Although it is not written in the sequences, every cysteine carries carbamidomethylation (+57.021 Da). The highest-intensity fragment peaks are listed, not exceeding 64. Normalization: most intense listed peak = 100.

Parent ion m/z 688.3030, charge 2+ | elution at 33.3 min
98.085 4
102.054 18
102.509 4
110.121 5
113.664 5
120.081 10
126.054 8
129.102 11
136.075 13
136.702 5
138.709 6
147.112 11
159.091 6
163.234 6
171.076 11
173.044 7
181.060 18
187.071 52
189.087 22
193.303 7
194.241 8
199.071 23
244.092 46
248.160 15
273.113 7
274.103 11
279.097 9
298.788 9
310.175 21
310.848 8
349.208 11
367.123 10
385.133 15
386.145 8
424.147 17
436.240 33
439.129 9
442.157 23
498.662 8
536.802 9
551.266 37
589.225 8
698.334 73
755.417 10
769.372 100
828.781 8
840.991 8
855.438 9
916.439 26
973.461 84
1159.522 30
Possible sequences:
1. ESGEGFAFDSTTK	0.99
Mods: none
Molecular formula: C59H86N14O24
Monoisotopic mass: 1374.5939 Da
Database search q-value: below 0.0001
Neutral mass: 1374.591 Da
Order not shown by the fragments: E1-S2
Annotated peaks: 102.054 a1, 120.081 imm F, 129.102 y1-H2O, 147.112 y1, 187.071 internal-GE, 189.087 a2, 199.071 b2-H2O, 244.092 internal-GEG, 248.160 y2, 274.103 b3, 349.208 y3, 385.133 b4-H2O, 436.240 y4, 442.157 b5-H2O, 551.266 y5, 589.225 b6-H2O, 698.334 y6, 769.372 y7, 916.439 y8, 973.461 y9, 1159.522 y11

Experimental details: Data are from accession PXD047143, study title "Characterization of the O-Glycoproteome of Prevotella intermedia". Sample from Prevotella intermedia ATCC 25611 = DSM 20706. Sample conditions: strain: ATCC 25611. enzyme=trypsin. Source instrument: Orbitrap Fusion Lumos.